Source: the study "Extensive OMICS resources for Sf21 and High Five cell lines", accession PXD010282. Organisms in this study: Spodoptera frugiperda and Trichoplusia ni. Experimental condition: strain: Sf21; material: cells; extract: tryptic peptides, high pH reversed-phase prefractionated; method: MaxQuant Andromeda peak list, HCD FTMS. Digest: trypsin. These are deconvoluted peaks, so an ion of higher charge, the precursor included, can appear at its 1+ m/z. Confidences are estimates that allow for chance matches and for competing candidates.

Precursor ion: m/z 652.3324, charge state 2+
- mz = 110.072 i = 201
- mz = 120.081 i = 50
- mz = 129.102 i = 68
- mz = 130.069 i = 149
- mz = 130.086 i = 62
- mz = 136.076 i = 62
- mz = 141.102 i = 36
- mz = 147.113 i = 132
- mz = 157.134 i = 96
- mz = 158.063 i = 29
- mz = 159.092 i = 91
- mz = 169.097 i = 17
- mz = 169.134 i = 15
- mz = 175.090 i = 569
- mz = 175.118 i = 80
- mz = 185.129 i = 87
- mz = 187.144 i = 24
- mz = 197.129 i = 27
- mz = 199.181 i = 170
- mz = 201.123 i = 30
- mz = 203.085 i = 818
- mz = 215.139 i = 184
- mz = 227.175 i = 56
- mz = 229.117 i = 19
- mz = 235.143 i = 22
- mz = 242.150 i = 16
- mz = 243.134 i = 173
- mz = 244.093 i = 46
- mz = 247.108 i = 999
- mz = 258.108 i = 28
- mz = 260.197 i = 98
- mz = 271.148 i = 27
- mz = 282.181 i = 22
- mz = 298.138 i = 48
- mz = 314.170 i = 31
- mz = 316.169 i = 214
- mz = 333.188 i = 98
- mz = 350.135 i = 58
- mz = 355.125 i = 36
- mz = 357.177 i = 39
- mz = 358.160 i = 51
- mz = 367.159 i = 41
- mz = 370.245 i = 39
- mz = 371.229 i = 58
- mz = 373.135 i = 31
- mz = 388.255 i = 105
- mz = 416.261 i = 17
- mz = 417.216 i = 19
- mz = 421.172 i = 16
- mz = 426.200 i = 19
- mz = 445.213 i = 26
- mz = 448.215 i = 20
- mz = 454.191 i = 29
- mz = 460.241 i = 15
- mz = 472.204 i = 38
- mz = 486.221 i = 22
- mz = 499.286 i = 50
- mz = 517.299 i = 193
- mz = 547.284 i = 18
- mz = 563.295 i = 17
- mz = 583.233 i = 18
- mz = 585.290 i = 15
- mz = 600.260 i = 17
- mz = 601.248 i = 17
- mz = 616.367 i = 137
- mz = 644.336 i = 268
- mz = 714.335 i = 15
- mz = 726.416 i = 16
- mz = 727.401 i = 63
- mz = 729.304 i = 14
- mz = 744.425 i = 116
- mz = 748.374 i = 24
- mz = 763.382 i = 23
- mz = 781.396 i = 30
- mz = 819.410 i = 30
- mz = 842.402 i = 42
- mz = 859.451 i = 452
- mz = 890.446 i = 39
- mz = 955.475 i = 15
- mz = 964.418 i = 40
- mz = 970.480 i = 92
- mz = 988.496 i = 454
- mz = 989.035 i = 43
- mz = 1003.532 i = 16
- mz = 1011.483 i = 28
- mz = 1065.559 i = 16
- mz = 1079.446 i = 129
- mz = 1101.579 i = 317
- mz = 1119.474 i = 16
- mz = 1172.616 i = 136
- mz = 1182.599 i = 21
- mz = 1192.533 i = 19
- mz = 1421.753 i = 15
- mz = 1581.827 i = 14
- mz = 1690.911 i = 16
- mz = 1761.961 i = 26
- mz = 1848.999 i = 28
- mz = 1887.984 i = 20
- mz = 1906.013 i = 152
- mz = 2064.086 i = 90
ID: MALEDQVEQLK [very strong]
Theoretical neutral mass: 1302.6490 Da; Precursor error: +1.0 ppm; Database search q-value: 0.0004; Protein: Dynactin subunit 1 (LOC126912239, A0A9R0E634); Protein's organism: Spodoptera frugiperda; Observed mass: 1302.650 Da
Annotation: 129.102 = y1-18, 130.086 = y1-17, 147.113 = y1, 157.134 = int(AL-28), 175.090 = a2, 185.129 = int(AL), 201.123 = int(VE-28), 203.085 = b2, 215.139 = int(LE-28), 229.117 = int(VE), 242.150 = int(QL), 243.134 = int(LE), 244.093 = int(DQ), 258.108 = int(EQ), 260.197 = y2, 314.170 = int(ALE), 316.169 = b3, 355.125 = int(EDQ-18), 357.177 = int(QVE), 358.160 = int(LED), 370.245 = y3-18, 371.229 = y3-17, 373.135 = int(EDQ), 388.255 = y3, 417.216 = a4, 445.213 = b4, 472.204 = int(EDQV), 486.221 = int(LEDQ), 499.286 = y4-18, 517.299 = y4, 616.367 = y5, 726.416 = y6-18, 727.401 = y6-17, 744.425 = y6, 859.451 = y7, 970.480 = y8-18, 988.496 = y8, 1101.579 = y9, 1172.616 = y10